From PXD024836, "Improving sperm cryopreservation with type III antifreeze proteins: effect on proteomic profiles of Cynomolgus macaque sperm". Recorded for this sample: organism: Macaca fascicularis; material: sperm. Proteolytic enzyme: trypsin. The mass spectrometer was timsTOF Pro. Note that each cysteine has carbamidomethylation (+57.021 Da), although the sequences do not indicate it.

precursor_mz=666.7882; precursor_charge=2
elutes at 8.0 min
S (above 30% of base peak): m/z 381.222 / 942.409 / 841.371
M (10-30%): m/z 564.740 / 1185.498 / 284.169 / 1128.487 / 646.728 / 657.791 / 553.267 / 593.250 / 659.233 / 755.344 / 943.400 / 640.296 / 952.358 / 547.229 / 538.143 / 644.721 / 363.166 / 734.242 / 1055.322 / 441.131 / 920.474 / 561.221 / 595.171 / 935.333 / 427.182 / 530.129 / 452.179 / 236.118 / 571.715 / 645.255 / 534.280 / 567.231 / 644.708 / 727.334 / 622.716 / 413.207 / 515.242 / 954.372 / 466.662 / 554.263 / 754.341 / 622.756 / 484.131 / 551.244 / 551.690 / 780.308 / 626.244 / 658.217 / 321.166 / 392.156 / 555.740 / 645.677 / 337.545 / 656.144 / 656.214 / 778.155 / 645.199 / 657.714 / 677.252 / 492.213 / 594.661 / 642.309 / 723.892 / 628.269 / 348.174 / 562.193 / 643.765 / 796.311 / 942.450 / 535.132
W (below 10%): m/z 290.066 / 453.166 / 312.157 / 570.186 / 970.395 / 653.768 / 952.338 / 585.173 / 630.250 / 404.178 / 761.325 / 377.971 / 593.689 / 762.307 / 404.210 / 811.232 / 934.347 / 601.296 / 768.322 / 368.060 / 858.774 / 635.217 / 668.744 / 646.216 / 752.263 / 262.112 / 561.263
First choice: FGGETSNSGDPHK
Assignment confidence: 99%
Mods: none | Monoisotopic mass: 1331.5742 Da | Mass error: -9.3 ppm | Intensity explained: 37% | Precursor neutral mass: 1331.562 Da | Specificity: one end was not made by the enzyme
Assigned peaks: 262.112 is b3; 284.169 is y2; 381.222 is y3; 492.213 is b5; 553.267 is y5; 555.740 is y11-H2O++; 561.221 is b6-H2O; 564.740 is y11++; 593.250 is y12++; 640.296 is y6; 657.791 is parent-H2O++; 754.341 is y7; 762.307 is b8-H2O; 780.308 is b8; 841.371 is y8; 934.347 is b10-H2O; 935.333 is b10-NH3; 942.409 is y9; 952.358 is b10; 1128.487 is y11; 1185.498 is y12